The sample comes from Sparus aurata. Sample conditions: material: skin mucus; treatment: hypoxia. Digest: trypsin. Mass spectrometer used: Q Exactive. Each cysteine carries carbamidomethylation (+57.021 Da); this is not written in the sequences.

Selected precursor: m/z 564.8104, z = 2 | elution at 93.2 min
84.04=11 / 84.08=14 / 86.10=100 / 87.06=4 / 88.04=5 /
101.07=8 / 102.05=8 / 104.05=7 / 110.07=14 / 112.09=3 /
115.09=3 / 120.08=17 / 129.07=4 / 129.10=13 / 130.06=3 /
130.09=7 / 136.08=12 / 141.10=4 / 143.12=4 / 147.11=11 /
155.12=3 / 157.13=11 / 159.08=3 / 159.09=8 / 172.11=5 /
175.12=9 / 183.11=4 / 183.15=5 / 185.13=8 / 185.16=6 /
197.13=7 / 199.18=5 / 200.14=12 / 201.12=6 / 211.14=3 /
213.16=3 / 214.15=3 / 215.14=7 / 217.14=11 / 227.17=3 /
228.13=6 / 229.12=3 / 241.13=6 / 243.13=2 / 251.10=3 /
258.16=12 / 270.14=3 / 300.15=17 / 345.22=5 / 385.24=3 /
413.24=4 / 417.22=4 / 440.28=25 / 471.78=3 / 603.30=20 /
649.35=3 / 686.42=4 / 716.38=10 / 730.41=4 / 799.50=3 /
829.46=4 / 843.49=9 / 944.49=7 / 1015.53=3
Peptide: LADLIWQNR (confidence 0.99)
PTMs: none; Monoisotopic mass: 1127.6087 Da; Precursor error: -2.2 ppm; Explained intensity: 45%; Bonds covered: 7 of 8; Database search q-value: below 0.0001; Source protein: Signal transducer and activator of transcription (LOC115571114, A0A671V3S9); Residues: 285-293; Protein's organism: Sparus aurata; Precursor neutral mass: 1127.606 Da
What each peak is:
84.04=11 "imm Q-NH3" / 84.08=14 "unassigned" / 86.10=100 "imm L/I" / 87.06=4 "imm N" / 88.04=5 "imm D" /
101.07=8 "imm Q" / 102.05=8 "unassigned" / 104.05=7 "unassigned" / 110.07=14 "unassigned" / 112.09=3 "imm R-NH3" /
115.09=3 "unassigned" / 120.08=17 "unassigned" / 129.07=4 "unassigned" / 129.10=13 "unassigned" / 130.06=3 "unassigned" /
130.09=7 "unassigned" / 136.08=12 "unassigned" / 141.10=4 "unassigned" / 143.12=4 "unassigned" / 147.11=11 "unassigned" /
155.12=3 "unassigned" / 157.13=11 "a2" / 159.08=3 "unassigned" / 159.09=8 "imm W" / 172.11=5 "unassigned" /
175.12=9 "y1" / 183.11=4 "unassigned" / 183.15=5 "unassigned" / 185.13=8 "b2" / 185.16=6 "unassigned" /
197.13=7 "unassigned" / 199.18=5 "unassigned" / 200.14=12 "unassigned" / 201.12=6 "unassigned" / 211.14=3 "unassigned" /
213.16=3 "unassigned" / 214.15=3 "unassigned" / 215.14=7 "unassigned" / 217.14=11 "unassigned" / 227.17=3 "unassigned" /
228.13=6 "unassigned" / 229.12=3 "unassigned" / 241.13=6 "unassigned" / 243.13=2 "unassigned" / 251.10=3 "unassigned" /
258.16=12 "unassigned" / 270.14=3 "unassigned" / 300.15=17 "b3" / 345.22=5 "unassigned" / 385.24=3 "a4" /
413.24=4 "b4" / 417.22=4 "y3" / 440.28=25 "unassigned" / 471.78=3 "unassigned" / 603.30=20 "y4" /
649.35=3 "unassigned" / 686.42=4 "unassigned" / 716.38=10 "y5" / 730.41=4 "unassigned" / 799.50=3 "unassigned" /
829.46=4 "y6" / 843.49=9 "unassigned" / 944.49=7 "y7" / 1015.53=3 "y8"